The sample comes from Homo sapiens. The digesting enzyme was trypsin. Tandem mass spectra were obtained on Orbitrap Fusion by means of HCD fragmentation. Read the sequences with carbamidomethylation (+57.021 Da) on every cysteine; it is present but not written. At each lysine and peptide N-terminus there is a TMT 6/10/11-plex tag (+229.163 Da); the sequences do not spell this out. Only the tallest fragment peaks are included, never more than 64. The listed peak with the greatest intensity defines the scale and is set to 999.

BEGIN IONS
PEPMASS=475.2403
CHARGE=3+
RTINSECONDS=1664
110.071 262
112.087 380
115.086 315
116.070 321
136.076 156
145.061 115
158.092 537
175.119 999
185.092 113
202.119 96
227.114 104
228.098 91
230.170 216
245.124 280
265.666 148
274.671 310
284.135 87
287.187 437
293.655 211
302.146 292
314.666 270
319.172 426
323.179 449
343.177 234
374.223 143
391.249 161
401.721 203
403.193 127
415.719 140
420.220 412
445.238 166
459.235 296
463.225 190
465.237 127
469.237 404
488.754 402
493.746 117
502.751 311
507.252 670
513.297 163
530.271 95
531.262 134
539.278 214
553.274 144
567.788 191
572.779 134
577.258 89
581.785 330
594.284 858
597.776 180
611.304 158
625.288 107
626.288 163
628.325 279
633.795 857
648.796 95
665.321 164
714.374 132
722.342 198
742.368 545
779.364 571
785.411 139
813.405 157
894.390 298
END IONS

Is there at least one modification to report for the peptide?
No reportable modification.

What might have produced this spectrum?
GSRDGGASSTGSR
Match probability: 99%

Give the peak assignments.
{"112.09": "R-NH3 immonium", "145.06": "int. GS", "158.09": "y1-NH3", "175.12": "y1", "230.17": "cleaved tag", "245.12": "y2-NH3", "265.67": "b3(2+)", "302.15": "y3-NH3", "314.67": "b4-NH3(2+)", "319.17": "y3", "323.18": "b4(2+)", "343.18": "b5-NH3(2+)", "374.22": "b2", "403.19": "y4-NH3", "415.72": "b7(2+)", "420.22": "y4", "459.24": "b8(2+)", "469.24": "prec-H2O(3+)", "493.75": "b9-H2O(2+)", "502.75": "b9(2+)", "507.25": "y5", "513.30": "b3-NH3", "553.27": "b10(2+)", "572.78": "b11-H2O(2+)", "577.26": "y6-NH3", "581.79": "b11(2+)", "594.28": "y6", "628.33": "b4-NH3", "665.32": "y7", "722.34": "y8", "742.37": "b6-NH3", "779.36": "y9", "813.41": "b7-NH3", "894.39": "y10"}

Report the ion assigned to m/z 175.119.
The signal at m/z 175.119 corresponds to y1, namely the last residue (R), charge 1+.

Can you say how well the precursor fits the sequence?
Since the calculated m/z is 475.2411, the error works out to -1.6 ppm.